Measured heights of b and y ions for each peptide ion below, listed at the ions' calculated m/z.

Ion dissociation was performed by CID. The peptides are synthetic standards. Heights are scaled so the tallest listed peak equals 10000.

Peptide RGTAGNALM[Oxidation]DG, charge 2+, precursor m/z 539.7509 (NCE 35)
(444.721 10000) = b9^2+
(502.235 9600) = b10^2+
(741.400 9302) = b8
(888.436 6201) = b9
(522.223 5000) = y5
(338.102 4600) = y3
(628.316 3799) = b7
(451.186 2600) = y4
(191.066 1600) = y2
(557.279 1600) = b6
(371.204 1100) = b8^2+
(636.266 1100) = y6
(386.215 800) = b4
(443.236 500) = b5
(693.287 500) = y7
(764.324 500) = y8
(315.178 400) = b3
(214.130 200) = b2
(865.372 200) = y9
(314.662 100) = b7^2+
(922.393 100) = y10

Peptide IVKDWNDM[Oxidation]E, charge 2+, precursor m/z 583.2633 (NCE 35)
(953.367 10000) = y7
(825.272 8066) = y6
(213.160 2795) = b2
(524.166 2473) = y4
(642.361 2151) = b5
(871.431 2043) = b7
(295.096 1613) = y2
(756.404 1613) = b6
(410.123 1505) = y3
(509.737 1505) = b8^2+
(526.721 1075) = y8^2+
(341.255 753) = b3
(436.219 753) = b7^2+
(1018.466 753) = b8
(456.282 645) = b4
(1052.435 645) = y8
(710.245 538) = y5
(477.187 430) = y7^2+
(228.644 215) = b4^2+